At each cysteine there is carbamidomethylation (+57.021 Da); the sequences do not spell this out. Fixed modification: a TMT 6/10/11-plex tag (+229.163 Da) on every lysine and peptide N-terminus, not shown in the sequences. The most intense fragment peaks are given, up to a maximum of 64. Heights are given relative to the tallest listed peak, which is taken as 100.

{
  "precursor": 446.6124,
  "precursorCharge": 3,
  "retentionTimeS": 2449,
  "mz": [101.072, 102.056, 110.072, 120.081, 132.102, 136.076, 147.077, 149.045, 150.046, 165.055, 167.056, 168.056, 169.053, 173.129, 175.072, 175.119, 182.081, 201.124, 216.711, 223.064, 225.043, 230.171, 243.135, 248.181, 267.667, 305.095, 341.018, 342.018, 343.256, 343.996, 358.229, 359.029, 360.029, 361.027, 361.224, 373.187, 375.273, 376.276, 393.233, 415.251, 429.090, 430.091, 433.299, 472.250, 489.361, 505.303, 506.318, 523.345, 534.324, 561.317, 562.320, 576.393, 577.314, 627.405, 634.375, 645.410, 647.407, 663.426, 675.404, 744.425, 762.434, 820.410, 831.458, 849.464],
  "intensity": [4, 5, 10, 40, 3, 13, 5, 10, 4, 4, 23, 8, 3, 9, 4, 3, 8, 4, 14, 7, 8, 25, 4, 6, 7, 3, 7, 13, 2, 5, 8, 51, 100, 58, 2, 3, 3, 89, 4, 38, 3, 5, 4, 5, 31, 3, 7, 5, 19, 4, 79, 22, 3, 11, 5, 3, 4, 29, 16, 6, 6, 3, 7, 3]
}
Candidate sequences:
1. QGFISSLK (prob. 0.99)
PTMs: only the fixed ones
Formula: C56[13C]8H106N12[15N]2O16
Calculated mass: 1336.8120 Da
Precursor error: +2.5 ppm
Cleavages seen: 7 of 7
Protein's organism: Rattus norvegicus
Observed mass: 1336.815 Da
Residues the ladder does not order: none
Identified fragments:
m/z 376.276: y1
m/z 562.320: b3
m/z 120.081: immonium F
m/z 415.251: b2
m/z 489.361: y2
m/z 663.426: y4
m/z 230.171: cleaved tag
m/z 576.393: y3
m/z 534.324: a3
m/z 675.404: b4
m/z 173.129: int IS-CO
m/z 358.229: b1
m/z 831.458: b6-H2O
m/z 744.425: b5-H2O
m/z 762.434: b5
m/z 147.077: int SS-CO
m/z 201.124: int IS
m/z 647.407: a4
m/z 101.072: immonium Q
m/z 175.072: int SS
m/z 849.464: b6
m/z 645.410: y4-H2O

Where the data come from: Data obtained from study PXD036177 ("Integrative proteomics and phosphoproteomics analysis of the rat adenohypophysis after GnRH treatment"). The biological material was derived from Rattus norvegicus. The sample: material: adenohypophysis; multiplexed conditions: negative control and GnRH (gonadorelin) treated. Digestion of the proteins employed trypsin. Acquired on Q Exactive HF with HCD.